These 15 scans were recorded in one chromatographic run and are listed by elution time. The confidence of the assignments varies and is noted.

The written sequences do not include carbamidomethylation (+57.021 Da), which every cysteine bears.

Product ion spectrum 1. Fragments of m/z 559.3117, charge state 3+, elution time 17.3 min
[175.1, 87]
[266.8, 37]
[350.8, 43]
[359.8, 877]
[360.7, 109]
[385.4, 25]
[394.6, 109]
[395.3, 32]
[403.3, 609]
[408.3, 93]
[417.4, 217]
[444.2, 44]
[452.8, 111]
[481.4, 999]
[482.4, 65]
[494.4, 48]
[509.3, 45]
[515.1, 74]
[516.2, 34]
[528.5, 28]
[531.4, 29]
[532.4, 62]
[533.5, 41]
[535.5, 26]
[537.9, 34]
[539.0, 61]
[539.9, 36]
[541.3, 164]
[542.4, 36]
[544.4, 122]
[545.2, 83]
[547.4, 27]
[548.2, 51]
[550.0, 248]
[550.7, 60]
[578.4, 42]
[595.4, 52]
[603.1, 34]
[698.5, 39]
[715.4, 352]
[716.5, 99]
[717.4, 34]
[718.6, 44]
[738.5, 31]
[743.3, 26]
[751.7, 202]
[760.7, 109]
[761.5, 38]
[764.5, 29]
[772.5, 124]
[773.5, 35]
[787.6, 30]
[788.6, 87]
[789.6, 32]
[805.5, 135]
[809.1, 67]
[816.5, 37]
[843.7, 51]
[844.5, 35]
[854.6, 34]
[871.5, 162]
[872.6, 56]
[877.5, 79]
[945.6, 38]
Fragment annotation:
175.1: y1
494.4: y3
595.4: y4
805.5: y6
403.3: y6²⁺
452.8: y7²⁺
481.4: y8²⁺
539.0: y9²⁺
359.8: y9³⁺
760.7: y14²⁺
715.4: b7
772.5: b8
871.5: b9
541.3: b11²⁺
578.4: y4-NH3
788.6: y6-NH3
751.7: b14²⁺ or y14-H2O²⁺
716.5: b7 iso1
773.5: b8 iso1
789.6: y6-NH3 iso1
872.6: b9 iso1
Top hit: RTTLGAN[Deamidated]GVPITYRR
Estimated confidence: 0.98

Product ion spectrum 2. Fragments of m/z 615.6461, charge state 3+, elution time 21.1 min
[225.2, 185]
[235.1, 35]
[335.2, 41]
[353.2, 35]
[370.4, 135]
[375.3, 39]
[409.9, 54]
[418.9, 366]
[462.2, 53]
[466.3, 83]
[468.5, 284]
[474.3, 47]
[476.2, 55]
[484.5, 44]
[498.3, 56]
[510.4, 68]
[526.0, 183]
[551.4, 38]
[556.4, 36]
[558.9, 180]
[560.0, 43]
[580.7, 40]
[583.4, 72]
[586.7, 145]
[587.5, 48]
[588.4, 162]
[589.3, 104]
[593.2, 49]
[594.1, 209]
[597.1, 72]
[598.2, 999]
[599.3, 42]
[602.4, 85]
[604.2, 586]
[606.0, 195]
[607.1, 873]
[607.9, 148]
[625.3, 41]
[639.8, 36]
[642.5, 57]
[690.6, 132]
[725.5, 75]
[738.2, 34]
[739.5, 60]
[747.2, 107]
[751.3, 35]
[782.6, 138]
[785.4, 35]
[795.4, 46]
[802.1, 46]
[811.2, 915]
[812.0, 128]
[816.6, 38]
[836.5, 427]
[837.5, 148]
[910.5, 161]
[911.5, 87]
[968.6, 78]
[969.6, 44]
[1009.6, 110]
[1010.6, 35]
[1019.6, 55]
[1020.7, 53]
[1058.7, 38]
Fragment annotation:
474.3: y4
602.4: y5
739.5: y6
370.4: y6²⁺
836.5: y7
418.9: y7²⁺
468.5: y8²⁺
526.0: y9²⁺
583.4: y10²⁺
690.6: y12²⁺
747.2: y13²⁺
782.6: y14²⁺
811.2: y15²⁺
225.2: b2
353.2: b4
466.3: b5
795.4: b8
910.5: b9
1009.6: b10
335.2: b4-H2O
837.5: y7 iso1
911.5: b9 iso1
1010.6: b10 iso1
Top hit: SHGALTLDDVPHQEAVR
Estimated confidence: 0.99

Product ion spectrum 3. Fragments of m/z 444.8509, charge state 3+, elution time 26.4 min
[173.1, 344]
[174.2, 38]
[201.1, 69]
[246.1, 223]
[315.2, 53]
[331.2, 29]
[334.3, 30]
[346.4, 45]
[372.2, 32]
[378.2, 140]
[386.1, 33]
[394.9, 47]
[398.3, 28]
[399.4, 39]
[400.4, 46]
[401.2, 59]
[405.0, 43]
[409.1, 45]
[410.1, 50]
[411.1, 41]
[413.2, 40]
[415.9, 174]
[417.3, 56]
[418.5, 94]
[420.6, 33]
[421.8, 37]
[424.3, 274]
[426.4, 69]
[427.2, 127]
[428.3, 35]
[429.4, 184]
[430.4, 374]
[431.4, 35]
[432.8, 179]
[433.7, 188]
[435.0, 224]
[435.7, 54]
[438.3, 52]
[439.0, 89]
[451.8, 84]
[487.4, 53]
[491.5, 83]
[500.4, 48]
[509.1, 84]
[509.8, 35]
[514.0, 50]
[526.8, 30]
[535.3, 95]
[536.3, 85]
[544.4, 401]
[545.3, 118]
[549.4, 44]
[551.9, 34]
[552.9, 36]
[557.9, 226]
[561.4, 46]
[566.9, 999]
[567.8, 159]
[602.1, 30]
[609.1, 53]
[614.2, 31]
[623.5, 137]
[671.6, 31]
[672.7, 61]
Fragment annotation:
246.1: y2
451.8: y8²⁺
509.1: y9²⁺
566.9: y10²⁺
623.5: y11²⁺
201.1: b2
544.4: b10²⁺
557.9: y10-H2O²⁺
535.3: b10-H2O²⁺
173.1: a2
439.0: parent-H2O³⁺
Top hit: SLDDTGFPTDAR with a calcium ion in place of two protons (+37.947 Da); the site is not settled
Estimated confidence: 0.90

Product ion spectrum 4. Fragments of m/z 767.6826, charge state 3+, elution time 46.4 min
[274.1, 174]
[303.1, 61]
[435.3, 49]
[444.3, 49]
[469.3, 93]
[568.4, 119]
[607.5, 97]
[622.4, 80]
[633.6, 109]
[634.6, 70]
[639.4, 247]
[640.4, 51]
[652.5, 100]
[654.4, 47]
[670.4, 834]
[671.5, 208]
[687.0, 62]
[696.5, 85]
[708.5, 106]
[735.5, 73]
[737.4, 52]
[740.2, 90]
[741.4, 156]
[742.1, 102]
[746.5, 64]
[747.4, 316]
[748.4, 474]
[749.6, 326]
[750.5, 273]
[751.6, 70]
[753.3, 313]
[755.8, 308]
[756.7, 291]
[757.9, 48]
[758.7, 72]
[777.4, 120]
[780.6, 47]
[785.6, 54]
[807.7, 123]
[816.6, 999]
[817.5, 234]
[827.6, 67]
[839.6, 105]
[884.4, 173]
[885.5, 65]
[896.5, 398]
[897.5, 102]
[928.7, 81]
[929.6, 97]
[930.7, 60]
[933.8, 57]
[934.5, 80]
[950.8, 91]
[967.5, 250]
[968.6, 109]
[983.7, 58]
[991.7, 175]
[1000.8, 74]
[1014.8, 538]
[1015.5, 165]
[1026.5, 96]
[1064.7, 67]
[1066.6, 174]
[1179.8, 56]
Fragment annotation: no ion series assigned
Top hit: no peptide assigned

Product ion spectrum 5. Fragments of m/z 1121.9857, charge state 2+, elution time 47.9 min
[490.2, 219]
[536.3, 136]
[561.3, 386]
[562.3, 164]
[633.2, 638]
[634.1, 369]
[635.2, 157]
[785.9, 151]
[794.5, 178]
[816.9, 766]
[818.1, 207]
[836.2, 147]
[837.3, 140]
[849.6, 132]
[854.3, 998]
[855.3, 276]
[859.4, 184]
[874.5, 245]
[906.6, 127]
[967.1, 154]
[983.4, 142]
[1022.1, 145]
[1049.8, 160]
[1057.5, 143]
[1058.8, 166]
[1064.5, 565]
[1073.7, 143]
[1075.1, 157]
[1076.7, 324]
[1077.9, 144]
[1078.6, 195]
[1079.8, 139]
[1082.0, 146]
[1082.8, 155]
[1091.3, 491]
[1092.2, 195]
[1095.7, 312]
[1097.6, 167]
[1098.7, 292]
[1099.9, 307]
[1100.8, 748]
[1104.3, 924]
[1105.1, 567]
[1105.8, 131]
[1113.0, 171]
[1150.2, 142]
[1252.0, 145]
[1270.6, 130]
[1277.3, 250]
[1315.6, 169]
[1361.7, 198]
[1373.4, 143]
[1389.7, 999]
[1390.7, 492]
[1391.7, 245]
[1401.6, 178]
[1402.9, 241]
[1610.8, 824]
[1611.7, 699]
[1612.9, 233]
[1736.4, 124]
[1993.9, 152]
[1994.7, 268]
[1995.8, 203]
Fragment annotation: no ion series assigned
Top hit: no peptide assigned

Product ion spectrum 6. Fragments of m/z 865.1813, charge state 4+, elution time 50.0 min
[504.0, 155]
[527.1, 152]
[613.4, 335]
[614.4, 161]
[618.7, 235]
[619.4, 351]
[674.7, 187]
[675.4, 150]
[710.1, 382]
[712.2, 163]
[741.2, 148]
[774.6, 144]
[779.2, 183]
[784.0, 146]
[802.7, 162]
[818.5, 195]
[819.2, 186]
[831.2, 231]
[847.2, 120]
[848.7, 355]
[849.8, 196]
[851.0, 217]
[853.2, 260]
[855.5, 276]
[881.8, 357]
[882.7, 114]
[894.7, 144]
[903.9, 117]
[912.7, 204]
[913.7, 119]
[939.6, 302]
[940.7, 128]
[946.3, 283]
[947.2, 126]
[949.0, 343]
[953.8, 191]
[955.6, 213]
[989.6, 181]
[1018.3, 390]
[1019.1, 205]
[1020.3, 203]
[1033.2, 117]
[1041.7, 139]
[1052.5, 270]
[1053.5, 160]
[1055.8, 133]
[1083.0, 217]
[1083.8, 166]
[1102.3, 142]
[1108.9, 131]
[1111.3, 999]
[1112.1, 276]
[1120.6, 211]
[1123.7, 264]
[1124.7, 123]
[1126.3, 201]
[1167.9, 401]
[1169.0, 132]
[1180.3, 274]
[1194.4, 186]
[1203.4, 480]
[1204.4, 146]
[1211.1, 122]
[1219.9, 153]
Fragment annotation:
894.7: y8
881.8: y16²⁺
1018.3: y19²⁺
1083.0: y20²⁺
1167.9: y22²⁺
1203.4: y23²⁺
613.4: b5
939.6: b9
1052.5: b10
1123.7: b11
712.2: b14²⁺
784.0: b16²⁺
848.7: b17²⁺
955.6: b19²⁺
1055.8: b21²⁺
1111.3: y21²⁺ or b22-H2O²⁺
614.4: b5 iso1
940.7: b9 iso1
1053.5: b10 iso1
1124.7: b11 iso1
Top hit: RVEVEPGDGIALGEGSETIEAEPN[Deamidated]IPTMHVGPR
Estimated confidence: 0.40
Also possible: RVEVEPGDGIALGEGSETIEAEPNIPTMHVGPR via the M+1 peak (0.35)
Deamidation and a 13C precursor both add about 1 Da.

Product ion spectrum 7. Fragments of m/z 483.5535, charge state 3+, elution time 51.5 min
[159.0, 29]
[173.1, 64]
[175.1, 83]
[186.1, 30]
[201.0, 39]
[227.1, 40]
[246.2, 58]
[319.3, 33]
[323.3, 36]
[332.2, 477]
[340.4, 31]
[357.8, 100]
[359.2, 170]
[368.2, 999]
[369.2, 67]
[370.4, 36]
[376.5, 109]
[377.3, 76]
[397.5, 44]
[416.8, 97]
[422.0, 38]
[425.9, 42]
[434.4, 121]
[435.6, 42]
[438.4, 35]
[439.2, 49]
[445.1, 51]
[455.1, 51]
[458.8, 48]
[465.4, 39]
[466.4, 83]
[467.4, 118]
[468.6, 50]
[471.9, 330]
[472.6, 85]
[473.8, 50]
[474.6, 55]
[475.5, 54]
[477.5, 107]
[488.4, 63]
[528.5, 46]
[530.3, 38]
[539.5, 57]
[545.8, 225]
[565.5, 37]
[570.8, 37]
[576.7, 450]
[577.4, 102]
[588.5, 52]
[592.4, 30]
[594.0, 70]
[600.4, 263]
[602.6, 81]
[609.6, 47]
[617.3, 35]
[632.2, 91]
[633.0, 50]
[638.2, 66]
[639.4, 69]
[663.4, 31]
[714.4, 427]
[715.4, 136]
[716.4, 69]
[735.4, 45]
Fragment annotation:
175.1: y1
246.2: y2
359.2: y3
617.3: y5
714.4: y6
357.8: y6²⁺
434.4: y7²⁺
632.2: y10²⁺
186.1: b2
735.4: b6
368.2: b6²⁺
416.8: b7²⁺
545.8: b9²⁺
602.6: b10²⁺
600.4: y5-NH3
477.5: parent-H2O³⁺
159.0: immonium W
715.4: y6 iso1
Top hit: GQWPLDPEELAR with a calcium ion in place of two protons (+37.947 Da) (unlocalised)
Estimated confidence: 0.90

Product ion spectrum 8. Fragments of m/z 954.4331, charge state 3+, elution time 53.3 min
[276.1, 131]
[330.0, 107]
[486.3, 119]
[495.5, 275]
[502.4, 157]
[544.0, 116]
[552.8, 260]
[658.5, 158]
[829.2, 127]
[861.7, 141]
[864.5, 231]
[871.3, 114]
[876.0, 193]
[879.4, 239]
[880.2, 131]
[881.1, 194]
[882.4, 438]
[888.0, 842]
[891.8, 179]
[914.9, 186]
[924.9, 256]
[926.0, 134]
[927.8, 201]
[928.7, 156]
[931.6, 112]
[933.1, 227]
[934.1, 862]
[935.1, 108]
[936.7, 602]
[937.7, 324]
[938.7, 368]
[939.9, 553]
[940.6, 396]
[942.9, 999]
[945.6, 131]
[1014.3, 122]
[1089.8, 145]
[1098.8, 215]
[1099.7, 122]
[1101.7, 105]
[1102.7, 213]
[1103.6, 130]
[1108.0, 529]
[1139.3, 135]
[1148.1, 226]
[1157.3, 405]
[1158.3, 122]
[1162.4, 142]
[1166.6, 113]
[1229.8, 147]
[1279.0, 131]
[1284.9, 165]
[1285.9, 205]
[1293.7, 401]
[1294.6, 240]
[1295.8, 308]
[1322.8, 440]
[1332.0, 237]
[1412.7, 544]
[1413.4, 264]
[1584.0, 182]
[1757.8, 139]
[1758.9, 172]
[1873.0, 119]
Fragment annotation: no ion series assigned
Top hit: none found

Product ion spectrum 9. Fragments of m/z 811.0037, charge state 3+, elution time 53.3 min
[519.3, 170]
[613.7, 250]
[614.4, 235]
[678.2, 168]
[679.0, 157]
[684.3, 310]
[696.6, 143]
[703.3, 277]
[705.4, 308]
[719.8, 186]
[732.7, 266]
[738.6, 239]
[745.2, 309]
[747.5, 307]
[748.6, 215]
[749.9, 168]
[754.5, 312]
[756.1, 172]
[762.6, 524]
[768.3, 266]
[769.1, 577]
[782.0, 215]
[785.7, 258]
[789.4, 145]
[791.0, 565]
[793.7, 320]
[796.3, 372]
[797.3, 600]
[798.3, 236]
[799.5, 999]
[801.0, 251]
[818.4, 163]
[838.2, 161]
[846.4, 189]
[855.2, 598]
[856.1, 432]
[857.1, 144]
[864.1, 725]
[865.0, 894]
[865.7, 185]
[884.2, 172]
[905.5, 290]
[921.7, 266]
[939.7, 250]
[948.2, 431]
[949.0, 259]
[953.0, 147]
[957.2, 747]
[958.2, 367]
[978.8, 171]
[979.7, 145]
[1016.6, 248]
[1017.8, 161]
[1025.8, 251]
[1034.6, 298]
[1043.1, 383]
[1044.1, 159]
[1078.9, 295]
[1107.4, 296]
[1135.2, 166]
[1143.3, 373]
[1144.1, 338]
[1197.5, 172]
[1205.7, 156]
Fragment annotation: no ion series assigned
Top hit: unknown

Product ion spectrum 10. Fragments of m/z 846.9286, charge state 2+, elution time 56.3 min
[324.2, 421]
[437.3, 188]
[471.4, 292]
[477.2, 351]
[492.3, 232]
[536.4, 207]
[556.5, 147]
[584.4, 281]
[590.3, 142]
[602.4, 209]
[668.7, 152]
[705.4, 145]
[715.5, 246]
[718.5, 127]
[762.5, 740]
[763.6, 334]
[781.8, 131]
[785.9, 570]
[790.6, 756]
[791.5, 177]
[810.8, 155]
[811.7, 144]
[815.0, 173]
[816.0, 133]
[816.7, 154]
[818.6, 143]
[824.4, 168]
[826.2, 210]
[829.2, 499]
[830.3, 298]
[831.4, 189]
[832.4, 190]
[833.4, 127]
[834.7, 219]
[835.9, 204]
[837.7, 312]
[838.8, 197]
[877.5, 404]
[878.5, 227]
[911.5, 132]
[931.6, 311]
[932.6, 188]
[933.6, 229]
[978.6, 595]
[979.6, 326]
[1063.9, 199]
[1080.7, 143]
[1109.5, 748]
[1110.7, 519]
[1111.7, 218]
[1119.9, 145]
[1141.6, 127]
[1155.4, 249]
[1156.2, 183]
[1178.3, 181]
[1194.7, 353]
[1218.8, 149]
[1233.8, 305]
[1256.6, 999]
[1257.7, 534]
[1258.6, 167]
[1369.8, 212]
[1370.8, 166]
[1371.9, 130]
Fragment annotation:
492.3: y4
705.4: y7
762.5: y8
877.5: y9
978.6: y10
1109.5: y11
1256.6: y12
1369.8: y13
790.6: y15²⁺
324.2: b3
437.3: b4
584.4: b5
715.5: b6
816.7: b7
931.6: b8
556.5: a5
837.7: parent-H2O²⁺
763.6: y8 iso1
878.5: y9 iso1
932.6: b8 iso1
979.6: y10 iso1
1110.7: y11 iso1
1257.7: y12 iso1
1370.8: y13 iso1
Top hit: IPLLFMTN[Deamidated]GGGVSEEK
Estimated confidence: 0.99

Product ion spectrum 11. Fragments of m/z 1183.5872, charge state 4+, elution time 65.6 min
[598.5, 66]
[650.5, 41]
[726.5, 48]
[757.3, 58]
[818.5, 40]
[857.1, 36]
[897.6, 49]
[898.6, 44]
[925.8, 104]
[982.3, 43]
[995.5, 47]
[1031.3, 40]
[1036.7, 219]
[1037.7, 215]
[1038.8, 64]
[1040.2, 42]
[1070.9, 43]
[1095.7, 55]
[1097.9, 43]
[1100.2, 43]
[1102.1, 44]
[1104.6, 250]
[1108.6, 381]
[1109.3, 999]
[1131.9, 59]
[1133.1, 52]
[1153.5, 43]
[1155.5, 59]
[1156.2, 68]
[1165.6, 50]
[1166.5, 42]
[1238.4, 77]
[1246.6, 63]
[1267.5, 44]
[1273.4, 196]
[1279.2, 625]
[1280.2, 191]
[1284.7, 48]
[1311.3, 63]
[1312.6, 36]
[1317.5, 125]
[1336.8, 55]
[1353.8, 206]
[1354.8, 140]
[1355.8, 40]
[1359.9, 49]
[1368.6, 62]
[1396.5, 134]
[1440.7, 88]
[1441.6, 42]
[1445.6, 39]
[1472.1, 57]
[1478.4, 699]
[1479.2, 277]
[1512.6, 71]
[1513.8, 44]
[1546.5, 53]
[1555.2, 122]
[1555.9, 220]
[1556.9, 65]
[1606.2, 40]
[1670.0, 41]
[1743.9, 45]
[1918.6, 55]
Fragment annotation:
818.5: y6
1317.5: y10
925.8: y15²⁺
1368.6: y22²⁺
1555.2: y25²⁺
1670.0: y27²⁺
1279.2: y32³⁺
1478.4: y37³⁺
897.6: b7
1440.7: b36³⁺
1273.4: y32-H2O³⁺ or y32-NH3³⁺
1353.8: y34-H2O³⁺ or y34-NH3³⁺
1396.5: y35-NH3³⁺ or y35-H2O³⁺
Top hit: LWPMQQIPGKVDQTPFEEDQTWLLHSIPVQQ[Deamidated]LEMHHHEK
Estimated confidence: 0.40
Also possible: LWPMQQIPGKVDQTPFEEDQTWLLHSIPVQ[Deamidated]QLEMHHHEK (0.40); LWPMQQIPGKVDQTPFEEDQ[Deamidated]TWLLHSIPVQQLEMHHHEK (0.05)

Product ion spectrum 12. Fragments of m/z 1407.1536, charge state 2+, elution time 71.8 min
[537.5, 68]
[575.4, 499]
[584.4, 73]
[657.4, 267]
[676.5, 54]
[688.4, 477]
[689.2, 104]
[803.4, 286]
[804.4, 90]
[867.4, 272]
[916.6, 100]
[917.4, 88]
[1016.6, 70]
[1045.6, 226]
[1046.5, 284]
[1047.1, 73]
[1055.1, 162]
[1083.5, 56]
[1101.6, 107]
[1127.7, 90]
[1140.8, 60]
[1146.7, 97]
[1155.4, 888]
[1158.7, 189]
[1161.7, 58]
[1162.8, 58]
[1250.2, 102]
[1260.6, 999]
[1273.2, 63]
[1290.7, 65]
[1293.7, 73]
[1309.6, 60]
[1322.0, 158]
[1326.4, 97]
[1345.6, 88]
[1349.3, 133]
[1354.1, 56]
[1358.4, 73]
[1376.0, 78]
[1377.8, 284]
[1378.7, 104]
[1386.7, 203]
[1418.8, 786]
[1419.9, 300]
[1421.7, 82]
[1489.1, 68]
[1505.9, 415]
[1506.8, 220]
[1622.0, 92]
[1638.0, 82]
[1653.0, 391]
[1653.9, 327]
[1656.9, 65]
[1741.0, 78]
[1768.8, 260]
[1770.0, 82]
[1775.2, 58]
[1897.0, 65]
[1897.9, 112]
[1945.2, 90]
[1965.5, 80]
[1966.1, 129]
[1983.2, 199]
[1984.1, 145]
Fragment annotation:
575.4: y5
688.4: y6
916.6: y8
1045.6: y9
1158.7: y10
1418.8: y12
1505.9: y13
1653.0: y14
1155.4: y20²⁺
1260.6: y22²⁺
1046.5: b9
1161.7: b10
1768.8: b15
1897.9: b16
1140.8: y10-H2O
1966.1: y17-NH3
584.4: b5-H2O
1290.7: b11-H2O
1741.0: a15
803.4: y7 or a7
689.2: y6 iso1
1419.9: y12 iso1
1506.8: y13 iso1
1653.9: y14 iso1
1770.0: b15 iso1
Top hit: YMPLPNDQSDFSPYIEIDLPSESR
Estimated confidence: 0.99

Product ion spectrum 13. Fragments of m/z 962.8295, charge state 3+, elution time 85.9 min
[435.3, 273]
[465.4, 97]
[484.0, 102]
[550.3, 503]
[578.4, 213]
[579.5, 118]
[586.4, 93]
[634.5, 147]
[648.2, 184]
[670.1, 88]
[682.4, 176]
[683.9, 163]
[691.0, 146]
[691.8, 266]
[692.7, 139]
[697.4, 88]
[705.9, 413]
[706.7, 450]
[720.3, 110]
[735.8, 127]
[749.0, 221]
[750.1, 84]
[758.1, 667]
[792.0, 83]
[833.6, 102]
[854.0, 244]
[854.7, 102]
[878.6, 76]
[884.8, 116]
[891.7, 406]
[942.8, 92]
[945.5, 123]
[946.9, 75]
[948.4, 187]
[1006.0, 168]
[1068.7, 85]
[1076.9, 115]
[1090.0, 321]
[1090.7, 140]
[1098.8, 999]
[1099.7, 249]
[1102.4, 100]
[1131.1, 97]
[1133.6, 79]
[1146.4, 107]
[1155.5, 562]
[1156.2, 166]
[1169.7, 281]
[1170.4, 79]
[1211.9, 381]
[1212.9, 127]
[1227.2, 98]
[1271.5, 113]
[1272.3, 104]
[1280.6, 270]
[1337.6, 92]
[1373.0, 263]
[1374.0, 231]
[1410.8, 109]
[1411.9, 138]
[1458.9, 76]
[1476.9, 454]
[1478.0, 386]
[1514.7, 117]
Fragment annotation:
435.3: y3
550.3: y4
1476.9: y13
1098.8: y19²⁺
1155.5: y20²⁺
1211.9: y21²⁺
1280.6: y22²⁺
854.0: y22³⁺
891.7: y23³⁺
465.4: b4
578.4: b5
1410.8: b12
705.9: b12²⁺
833.6: b15²⁺
1458.9: y13-H2O
946.9: b17-H2O²⁺
1478.0: y13 iso1
Top hit: TIIHLLPLVEQDPGTNMVLVDDIFR and a calcium ion in place of two protons (+37.947 Da), position not fixed by the fragments
Estimated confidence: 0.40

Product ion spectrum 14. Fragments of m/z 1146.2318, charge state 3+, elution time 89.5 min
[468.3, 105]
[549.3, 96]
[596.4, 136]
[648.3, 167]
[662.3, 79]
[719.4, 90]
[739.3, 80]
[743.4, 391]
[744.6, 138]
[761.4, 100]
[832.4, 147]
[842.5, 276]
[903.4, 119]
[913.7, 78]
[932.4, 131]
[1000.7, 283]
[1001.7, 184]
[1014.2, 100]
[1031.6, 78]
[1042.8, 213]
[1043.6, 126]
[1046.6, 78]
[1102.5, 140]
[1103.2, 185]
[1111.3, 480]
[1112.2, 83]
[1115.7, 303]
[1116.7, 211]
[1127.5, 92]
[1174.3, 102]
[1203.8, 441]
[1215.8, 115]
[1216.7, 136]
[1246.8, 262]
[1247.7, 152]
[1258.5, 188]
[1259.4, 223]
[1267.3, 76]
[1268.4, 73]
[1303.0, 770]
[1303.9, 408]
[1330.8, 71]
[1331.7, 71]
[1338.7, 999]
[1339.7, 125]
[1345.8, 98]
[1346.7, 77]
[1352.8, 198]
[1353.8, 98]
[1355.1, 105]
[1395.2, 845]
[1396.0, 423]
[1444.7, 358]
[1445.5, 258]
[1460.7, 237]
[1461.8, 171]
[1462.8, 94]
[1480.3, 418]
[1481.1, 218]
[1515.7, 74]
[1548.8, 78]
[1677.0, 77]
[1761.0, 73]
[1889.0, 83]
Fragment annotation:
468.3: y4
596.4: y5
743.4: y6
842.5: y7
913.7: y8
1000.7: y9
1115.7: y10
1246.8: y11
1345.8: y12
1460.7: y13
1889.0: y16
1111.3: y19²⁺
1203.8: y21²⁺
1303.0: y23²⁺
1338.7: y24²⁺
1395.2: y25²⁺
1444.7: y26²⁺
1480.3: y27²⁺
1515.7: y28²⁺
549.3: b5
648.3: b6
761.4: b7
832.4: b8
903.4: b9
1031.6: b10
1215.8: b12
1352.8: b13
1548.8: b15
932.4: b17²⁺
1046.6: b19²⁺
1127.5: b11-NH3
744.6: y6 iso1
1001.7: y9 iso1
1116.7: y10 iso1
1247.7: y11 iso1
1346.7: y12 iso1
1353.8: b13 iso1
1461.8: y13 iso1
Top hit: DMCAAVLAAQLAHPVQ[Deamidated]WIDVMDSAVFQHGVR
Estimated confidence: 0.70

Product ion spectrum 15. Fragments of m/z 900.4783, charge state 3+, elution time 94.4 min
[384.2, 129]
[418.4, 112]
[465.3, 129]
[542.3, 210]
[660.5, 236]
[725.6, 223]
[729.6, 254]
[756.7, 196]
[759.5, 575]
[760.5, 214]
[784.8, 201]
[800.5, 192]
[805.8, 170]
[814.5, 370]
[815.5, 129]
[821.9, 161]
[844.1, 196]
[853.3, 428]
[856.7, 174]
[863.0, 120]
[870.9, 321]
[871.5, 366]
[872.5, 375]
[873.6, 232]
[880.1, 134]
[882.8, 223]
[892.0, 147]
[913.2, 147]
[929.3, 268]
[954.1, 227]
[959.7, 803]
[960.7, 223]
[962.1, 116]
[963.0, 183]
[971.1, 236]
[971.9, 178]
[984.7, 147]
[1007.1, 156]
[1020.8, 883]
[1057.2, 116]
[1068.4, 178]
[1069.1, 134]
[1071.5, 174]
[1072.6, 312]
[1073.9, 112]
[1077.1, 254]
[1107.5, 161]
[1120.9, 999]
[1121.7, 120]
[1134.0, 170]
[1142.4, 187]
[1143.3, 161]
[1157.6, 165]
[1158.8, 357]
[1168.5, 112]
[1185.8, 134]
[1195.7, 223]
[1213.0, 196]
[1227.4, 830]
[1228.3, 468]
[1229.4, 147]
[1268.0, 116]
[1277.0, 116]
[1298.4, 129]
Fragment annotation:
418.4: y4
660.5: y6
759.5: y7
872.5: y8
959.7: y9
1072.6: y10
1185.8: y11
800.5: y15²⁺
929.3: y17²⁺
1007.1: y18²⁺
1120.9: y20²⁺
1227.4: y22²⁺
729.6: b12²⁺
814.5: b14²⁺
870.9: b15²⁺
971.1: b17²⁺
1020.8: b18²⁺
1077.1: b19²⁺
542.3: b5-NH3
962.1: b17-H2O²⁺
760.5: y7 iso1
873.6: y8 iso1
960.7: y9 iso1
Top hit: NMN[Deamidated]VVQRPCIEDGLLSLVLEAVTK
Estimated confidence: 0.45
Also possible: N[Deamidated]MNVVQRPCIEDGLLSLVLEAVTK (0.25); NMNVVQ[Deamidated]RPCIEDGLLSLVLEAVTK (0.20)
The site of the modification is ambiguous.

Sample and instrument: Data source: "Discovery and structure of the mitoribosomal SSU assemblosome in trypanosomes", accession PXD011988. Species: Trypanosoma brucei brucei TREU927. Digest: trypsin. Acquisition instrument: LTQ Orbitrap Elite. Fragment m/z values are accurate only to about 0.5.